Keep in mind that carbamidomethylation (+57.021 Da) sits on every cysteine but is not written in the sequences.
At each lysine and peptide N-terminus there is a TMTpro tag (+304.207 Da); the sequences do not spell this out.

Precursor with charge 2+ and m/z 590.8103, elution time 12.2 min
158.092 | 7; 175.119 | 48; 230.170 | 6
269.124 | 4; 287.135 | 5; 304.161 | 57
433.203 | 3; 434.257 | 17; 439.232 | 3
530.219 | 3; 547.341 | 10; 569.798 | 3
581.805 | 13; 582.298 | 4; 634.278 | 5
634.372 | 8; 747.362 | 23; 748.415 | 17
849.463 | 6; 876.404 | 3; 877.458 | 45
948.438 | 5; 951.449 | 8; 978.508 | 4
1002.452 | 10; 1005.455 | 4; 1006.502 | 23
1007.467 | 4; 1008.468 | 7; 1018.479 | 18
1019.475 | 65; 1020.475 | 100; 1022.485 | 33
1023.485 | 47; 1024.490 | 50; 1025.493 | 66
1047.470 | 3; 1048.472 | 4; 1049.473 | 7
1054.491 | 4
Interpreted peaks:
158.092 → y1-NH3
175.119 → y1
287.135 → y2-NH3
304.161 → y2
433.203 → y3
434.257 → b1
530.219 → y4-NH3
547.341 → b2
581.805 → prec-H2O++
582.298 → prec-NH3++
634.278 → y5
634.372 → b3
747.362 → y6
748.415 → b4
849.463 → a5
877.458 → b5
978.508 → a6
1006.502 → b6
Shortlist:
1. ELSNEER, probability 99%
Modified residues: only the fixed ones
Chemical formula: C42[13C]7H82N12[15N]2O19
Monoisotopic mass: 1179.6056 Da
Cleavages seen: 6 of 6
Measured neutral mass: 1179.606 Da
Peptide ends: one end was not made by the enzyme

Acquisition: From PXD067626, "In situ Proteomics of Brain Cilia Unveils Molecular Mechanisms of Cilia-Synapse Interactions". Sample: Mus musculus. Proteolysis: trypsin. Fragmentation used: HCD.